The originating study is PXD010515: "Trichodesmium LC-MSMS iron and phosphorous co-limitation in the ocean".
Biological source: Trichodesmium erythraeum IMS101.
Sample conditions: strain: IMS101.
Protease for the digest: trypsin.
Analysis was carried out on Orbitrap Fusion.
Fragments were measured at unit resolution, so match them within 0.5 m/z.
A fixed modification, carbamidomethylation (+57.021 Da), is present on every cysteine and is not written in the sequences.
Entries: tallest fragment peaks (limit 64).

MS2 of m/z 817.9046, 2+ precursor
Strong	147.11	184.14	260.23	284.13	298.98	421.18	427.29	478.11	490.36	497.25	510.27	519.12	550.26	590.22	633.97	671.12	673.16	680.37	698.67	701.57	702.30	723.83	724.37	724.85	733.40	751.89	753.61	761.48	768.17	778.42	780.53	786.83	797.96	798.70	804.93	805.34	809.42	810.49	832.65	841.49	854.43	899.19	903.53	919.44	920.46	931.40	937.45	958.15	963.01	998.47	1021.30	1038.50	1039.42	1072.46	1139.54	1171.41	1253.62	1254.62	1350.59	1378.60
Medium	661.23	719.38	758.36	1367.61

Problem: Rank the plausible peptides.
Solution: GLPNNTTQEYQEIK [very high]

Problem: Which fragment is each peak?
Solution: 147.11 = y(1) | 260.23 = y(2) | 680.37 = y(5) | 937.45 = y(7) | 1038.50 = y(8) | 1139.54 = y(9) | 1253.62 = y(10) | 1367.61 = y(11) | 919.44 = y(7)-H2O | 723.83 = y(12)-H2O++ | 478.11 = b(5)-H2O | 1039.42 = y(8) isotope